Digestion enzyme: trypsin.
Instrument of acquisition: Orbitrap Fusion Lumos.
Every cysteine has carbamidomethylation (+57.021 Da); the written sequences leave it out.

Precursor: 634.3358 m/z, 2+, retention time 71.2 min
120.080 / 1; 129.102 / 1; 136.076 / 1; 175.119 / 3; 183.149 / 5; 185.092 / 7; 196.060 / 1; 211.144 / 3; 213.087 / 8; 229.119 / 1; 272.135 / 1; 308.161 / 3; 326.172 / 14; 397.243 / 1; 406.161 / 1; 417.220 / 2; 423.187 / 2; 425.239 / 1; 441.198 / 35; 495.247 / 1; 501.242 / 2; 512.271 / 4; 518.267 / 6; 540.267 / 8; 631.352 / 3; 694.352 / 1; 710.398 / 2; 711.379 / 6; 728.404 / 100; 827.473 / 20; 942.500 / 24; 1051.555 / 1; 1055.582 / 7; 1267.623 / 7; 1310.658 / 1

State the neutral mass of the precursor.
Neutral mass = 2 × (m/z − 1.00728) = 1266.657 Da.

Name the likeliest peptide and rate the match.
DPLDVPITGANR, 99%

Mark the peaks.
175.12	y1+
417.22	y4+
518.27	y5+
631.35	y6+
728.40	y7+
827.47	y8+
942.50	y9+
1055.58	y10+
213.09	b2+
326.17	b3+
441.20	b4+
540.27	b5+
272.14	y2-NH3+
501.24	y5-NH3+
710.40	y7-H2O+
711.38	y7-NH3+
308.16	b3-H2O+
423.19	b4-H2O+
185.09	a2+
512.27	a5+
183.15	internal PL-CO
211.14	internal PL
229.12	internal LD
425.24	internal PLDV

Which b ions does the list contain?
b2, b3, b4 and b5.

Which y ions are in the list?
y1, y4, y5, y6, y7, y8, y9 and y10.